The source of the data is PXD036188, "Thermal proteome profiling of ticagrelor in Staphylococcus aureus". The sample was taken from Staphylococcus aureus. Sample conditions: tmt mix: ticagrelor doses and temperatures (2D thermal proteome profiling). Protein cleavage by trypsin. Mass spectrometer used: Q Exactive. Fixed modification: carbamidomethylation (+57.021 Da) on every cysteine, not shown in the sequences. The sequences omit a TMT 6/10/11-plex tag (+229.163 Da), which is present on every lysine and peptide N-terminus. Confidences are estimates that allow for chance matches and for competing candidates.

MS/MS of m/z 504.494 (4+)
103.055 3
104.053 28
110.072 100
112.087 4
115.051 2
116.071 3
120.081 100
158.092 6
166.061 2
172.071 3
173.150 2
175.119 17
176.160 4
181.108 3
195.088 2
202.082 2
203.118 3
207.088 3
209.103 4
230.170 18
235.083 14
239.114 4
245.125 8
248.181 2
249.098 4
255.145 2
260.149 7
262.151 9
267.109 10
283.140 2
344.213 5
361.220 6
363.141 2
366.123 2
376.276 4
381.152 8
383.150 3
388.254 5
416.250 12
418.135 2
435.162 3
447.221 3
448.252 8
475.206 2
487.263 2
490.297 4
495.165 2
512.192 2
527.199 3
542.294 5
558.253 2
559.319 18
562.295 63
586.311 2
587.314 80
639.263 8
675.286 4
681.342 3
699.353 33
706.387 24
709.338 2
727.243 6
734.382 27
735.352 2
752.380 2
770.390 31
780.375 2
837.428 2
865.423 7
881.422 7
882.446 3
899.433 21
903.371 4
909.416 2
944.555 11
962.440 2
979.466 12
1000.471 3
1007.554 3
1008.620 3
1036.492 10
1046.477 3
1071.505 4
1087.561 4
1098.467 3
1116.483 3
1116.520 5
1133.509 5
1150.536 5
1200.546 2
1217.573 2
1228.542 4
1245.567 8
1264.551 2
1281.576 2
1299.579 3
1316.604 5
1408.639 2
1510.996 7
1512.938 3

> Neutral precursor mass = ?
Using (m/z − 1.00728) × 4, the mass is 2013.947 Da.

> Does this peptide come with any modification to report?
None.

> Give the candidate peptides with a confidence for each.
{"WGNFMNHEAHGGSVSR": "99%"}

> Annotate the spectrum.
175.119 -> y1, 262.151 -> y2, 361.220 -> y3, 448.252 -> y4, 562.295 -> y6, 699.353 -> y7, 770.390 -> y8, 899.433 -> y9, 1036.492 -> y10, 1150.536 -> y11, 1281.576 -> y12, 416.250 -> b1, 587.314 -> b3, 734.382 -> b4, 865.423 -> b5, 979.466 -> b6, 1116.520 -> b7, 1245.567 -> b8, 1316.604 -> b9, 158.092 -> y1-NH3, 245.125 -> y2-NH3, 487.263 -> y5-H2O, 681.342 -> y7-H2O, 752.380 -> y8-H2O, 881.422 -> y9-H2O, 1133.509 -> y11-NH3, 1264.551 -> y12-NH3, 962.440 -> b6-NH3, 1228.542 -> b8-NH3, 1299.579 -> b9-NH3, 388.254 -> a1, 559.319 -> a3, 706.387 -> a4, 837.428 -> a5, 1217.573 -> a8, 115.051 -> int(GG), 172.071 -> int(GN), 181.108 -> int(AH-CO), 195.088 -> int(HG), 202.082 -> int(GGS), 209.103 -> int(AH), 239.114 -> int(HE-CO), 249.098 -> int(HE-H2O), 267.109 -> int(HE), 363.141 -> int(NHE-H2O), 381.152 -> int(NHE), 383.150 -> int(MNH), 475.206 -> int(HEAH), 512.192 -> int(MNHE), 104.053 -> Imm-M, 110.072 -> Imm-H, 112.087 -> Imm-R-NH3, 120.081 -> Imm-F, 230.170 -> intact tag

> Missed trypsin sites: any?
Zero missed sites.

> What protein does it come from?
Prolipoprotein diacylglyceryl transferase (EIH03_13645, A0AB37XRN0), residues 138 to 153.

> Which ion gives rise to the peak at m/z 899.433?
Ion: y9. m/z: 899.433. Corresponds to the last 9 residues (EAHGGSVSR), charge 1+.